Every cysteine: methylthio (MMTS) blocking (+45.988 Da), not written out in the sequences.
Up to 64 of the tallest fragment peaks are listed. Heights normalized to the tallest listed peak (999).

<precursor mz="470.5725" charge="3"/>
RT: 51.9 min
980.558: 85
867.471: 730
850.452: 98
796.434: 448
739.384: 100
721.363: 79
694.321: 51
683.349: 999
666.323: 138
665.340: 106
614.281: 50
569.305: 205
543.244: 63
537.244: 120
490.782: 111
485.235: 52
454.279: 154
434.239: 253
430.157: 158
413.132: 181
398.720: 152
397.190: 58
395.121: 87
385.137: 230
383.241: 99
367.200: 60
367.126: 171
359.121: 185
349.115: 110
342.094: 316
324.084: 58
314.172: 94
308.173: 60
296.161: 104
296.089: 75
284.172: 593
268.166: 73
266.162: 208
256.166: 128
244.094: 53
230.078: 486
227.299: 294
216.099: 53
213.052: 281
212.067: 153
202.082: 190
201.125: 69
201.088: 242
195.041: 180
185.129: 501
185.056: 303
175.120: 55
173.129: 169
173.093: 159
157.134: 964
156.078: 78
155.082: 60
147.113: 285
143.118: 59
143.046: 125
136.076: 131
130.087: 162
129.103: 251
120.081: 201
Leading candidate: DNEAIAINDAVHK (near certain)
Modified residues: none
Elemental formula: C59H96N18O22
Theoretical neutral mass: 1408.6947 Da
Matched intensity: 76%
Bond coverage: 11 of 12
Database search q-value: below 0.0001
Measured neutral mass: 1408.696 Da
What each peak is:
| m/z | ion |
|---|---|
| 683.349 | y6 |
| 157.134 | int AI-CO |
| 867.471 | y8 |
| 284.172 | y2 |
| 185.129 | int AI |
| 230.078 | b2 |
| 796.434 | y7 |
| 342.094 | b3-NH3 |
| 147.113 | y1 |
| 213.052 | b2-NH3 |
| 434.239 | y8 2+ |
| 129.103 | y1-H2O |
| 201.088 | int EA |
| 266.162 | y2-H2O |
| 569.305 | y5 |
| 202.082 | a2 |
| 359.121 | b3 |
| 413.132 | b4-NH3 |
| 130.087 | y1-NH3 |
| 173.093 | int EA-CO |
| 430.157 | b4 |
| 454.279 | y4 |
| 212.067 | b2-H2O |
| 398.720 | y7 2+ |
| 666.323 | y6-NH3 |
| 256.166 | int AIA |
| 490.782 | y9 2+ |
| 665.340 | y6-H2O |
| 296.161 | int EAI-H2O |
| 383.241 | y3 |
| 850.452 | y8-NH3 |
| 314.172 | int EAI |
| 980.558 | y9 |
| 543.244 | b5 |
| 308.173 | int AVH |
| 216.099 | int NE-CO |
| 244.094 | int NE |
| 614.281 | b6 |

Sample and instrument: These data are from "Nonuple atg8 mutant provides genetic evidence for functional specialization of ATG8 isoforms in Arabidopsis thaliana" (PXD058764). This sample is of Arabidopsis thaliana origin. The sample: strain: Col-0; material: seedlings, 7-day-old; extract: streptavidin pull-down of biotinylated proteins, on-bead trypsin digest. Proteins were cut into peptides with trypsin. Note that the data were acquired on Orbitrap Exploris 480 with HCD fragmentation.